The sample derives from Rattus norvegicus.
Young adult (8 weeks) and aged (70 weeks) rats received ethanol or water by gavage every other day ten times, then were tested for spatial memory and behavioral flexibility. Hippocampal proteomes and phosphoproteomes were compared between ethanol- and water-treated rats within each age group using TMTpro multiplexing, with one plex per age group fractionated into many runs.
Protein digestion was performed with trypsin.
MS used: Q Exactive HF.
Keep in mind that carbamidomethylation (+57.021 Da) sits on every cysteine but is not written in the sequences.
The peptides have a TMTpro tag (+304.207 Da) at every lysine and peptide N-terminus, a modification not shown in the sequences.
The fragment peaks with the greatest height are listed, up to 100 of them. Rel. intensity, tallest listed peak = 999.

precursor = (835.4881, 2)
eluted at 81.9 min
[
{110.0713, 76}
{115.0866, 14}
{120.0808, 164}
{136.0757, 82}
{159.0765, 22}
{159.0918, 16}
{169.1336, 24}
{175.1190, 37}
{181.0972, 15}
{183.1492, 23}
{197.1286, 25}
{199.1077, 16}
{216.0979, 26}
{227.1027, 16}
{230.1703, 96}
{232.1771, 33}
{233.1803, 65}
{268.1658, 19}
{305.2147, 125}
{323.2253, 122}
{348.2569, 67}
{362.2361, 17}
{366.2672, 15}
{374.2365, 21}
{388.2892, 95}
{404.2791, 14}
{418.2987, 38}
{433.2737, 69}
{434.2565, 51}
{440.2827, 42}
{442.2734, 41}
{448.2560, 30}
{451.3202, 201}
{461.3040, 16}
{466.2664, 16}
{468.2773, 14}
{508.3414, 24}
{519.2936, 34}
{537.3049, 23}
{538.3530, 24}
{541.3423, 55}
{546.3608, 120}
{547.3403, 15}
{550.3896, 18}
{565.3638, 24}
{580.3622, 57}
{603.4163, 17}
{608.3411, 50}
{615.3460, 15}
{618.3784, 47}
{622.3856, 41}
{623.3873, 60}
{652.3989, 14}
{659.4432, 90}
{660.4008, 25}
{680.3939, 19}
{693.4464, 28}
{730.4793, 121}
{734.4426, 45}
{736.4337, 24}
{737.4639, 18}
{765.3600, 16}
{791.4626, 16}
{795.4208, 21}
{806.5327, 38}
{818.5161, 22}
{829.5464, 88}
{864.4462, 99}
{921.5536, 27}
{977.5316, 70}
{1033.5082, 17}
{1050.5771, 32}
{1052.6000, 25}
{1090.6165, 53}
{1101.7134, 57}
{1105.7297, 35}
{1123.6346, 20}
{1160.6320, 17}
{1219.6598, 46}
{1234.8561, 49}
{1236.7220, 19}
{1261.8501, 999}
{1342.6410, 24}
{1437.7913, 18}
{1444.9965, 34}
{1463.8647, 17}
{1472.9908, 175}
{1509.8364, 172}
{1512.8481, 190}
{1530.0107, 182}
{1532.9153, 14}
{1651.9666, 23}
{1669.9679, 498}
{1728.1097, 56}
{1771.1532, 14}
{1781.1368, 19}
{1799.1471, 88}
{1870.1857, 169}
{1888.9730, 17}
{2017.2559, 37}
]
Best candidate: ELAMDLIEK, probability 90%
Modified residues: only the fixed ones
Formula: C62[13C]14H130N12[15N]4O22S
Calculated monoisotopic mass: 1668.9617 Da
Bonds covered: 8 of 8
Neutral mass: 1668.962 Da
Assignments: 305.2147 = tag ion, 434.2565 = b1, 451.3202 = y1, 547.3403 = b2, 580.3622 = y2, 618.3784 = b3, 693.4464 = y3, 806.5327 = y4, 864.4462 = b5, 921.5536 = y5, 977.5316 = b6, 1052.6000 = y6, 1090.6165 = b7, 1123.6346 = y7, 1219.6598 = b8, 1236.7220 = y8, 1669.9679 = p